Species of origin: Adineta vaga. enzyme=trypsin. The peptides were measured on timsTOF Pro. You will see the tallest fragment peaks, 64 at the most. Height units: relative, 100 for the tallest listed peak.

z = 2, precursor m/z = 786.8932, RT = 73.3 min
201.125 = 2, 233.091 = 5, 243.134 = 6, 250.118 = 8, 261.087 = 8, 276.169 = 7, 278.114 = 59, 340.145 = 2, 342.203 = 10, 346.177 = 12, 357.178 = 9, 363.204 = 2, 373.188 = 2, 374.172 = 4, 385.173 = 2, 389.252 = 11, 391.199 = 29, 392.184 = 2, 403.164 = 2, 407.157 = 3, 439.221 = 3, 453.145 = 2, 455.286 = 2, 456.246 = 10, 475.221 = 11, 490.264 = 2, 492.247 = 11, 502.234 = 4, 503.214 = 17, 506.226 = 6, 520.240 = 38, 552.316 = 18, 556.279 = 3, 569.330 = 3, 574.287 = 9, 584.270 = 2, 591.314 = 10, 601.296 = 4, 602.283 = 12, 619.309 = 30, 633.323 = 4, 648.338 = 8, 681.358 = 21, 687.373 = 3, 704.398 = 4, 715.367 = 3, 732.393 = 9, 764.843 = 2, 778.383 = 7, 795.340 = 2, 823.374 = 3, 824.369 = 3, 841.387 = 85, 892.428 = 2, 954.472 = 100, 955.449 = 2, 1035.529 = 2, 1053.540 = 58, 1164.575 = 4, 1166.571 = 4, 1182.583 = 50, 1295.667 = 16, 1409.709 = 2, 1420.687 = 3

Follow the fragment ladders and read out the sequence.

In neutral form, the 2+ precursor at m/z 786.8932 has a mass of 1571.772 Da.

Start at 19.018 (water plus a proton) and follow the y series from the C-terminus:
y2 276.169: +257.151 = a gap consistent with E + K, or R + T
y3 389.252: +113.083 = L/I
y4 552.316: +163.064 = Y
y5 681.358: +129.042 = E
y6 841.387: +160.029 = C(+57.02)
y7 954.472: +113.085 = L/I
y8 1053.540: +99.068 = V
y9 1182.583: +129.043 = E
y10 1295.667: +113.084 = L/I
y11 1409.709: +114.042 = N
Delta mass, final y ion to intact peptide (MH+): 163.07 = Y

b-ion series, N-terminus onward, starting at 1.007 (a proton):
b2 278.114: +277.107 = a gap consistent with N + Y
b3 391.199: +113.085 = L/I
b4 520.240: +129.041 = E
b5 619.309: +99.069 = V
b6 732.393: +113.084 = L/I
b7 892.428: +160.035 = C(+57.02)

Together the steps give YNLEVLC[Carbamidomethyl]EYL<gap 257.151>, with each open stretch written as its mass. L stands for leucine or isoleucine, which have the same mass.

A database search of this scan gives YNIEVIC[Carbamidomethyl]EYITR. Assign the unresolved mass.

257.151 Da is TR, whose residues add up to 257.149.
Whole peptide: calculated 1571.765 Da, measured 1571.772.

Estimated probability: 0.99
Labelled peaks:
y(2) +TR	276.169
y(3) +I	389.252
y(4) +Y	552.316
y(5) +E	681.358
y(6) +C[Carbamidomethyl]	841.387
y(7) +I	954.472
y(8) +V	1053.540
y(9) +E	1182.583
y(10) +I	1295.667
y(10)++	648.338
y(11) +N	1409.709
b(2) +YN	278.114
b(3) +I	391.199
b(4) +E	520.240
b(5) +V	619.309
b(6) +I	732.393
b(7) +C[Carbamidomethyl]	892.428
y(6)-H2O	823.374
y(6)-NH3	824.369
y(8)-H2O	1035.529
y(9)-H2O	1164.575
b(2)-NH3	261.087
b(3)-H2O	373.188
b(3)-NH3	374.172
b(4)-H2O	502.234
b(4)-NH3	503.214
b(5)-H2O	601.296
b(5)-NH3	602.283
b(6)-NH3	715.367
a(2)	250.118
a(3)	363.204
a(4)	492.247
a(5)	591.314
a(6)	704.398
precursor-NH3++	778.383
int IE	243.134
int IEV	342.203
int NIE	357.178
int IC[Carbamidomethyl]E	403.164
int C[Carbamidomethyl]EY	453.145
int IEVI	455.286
int NIEV	456.246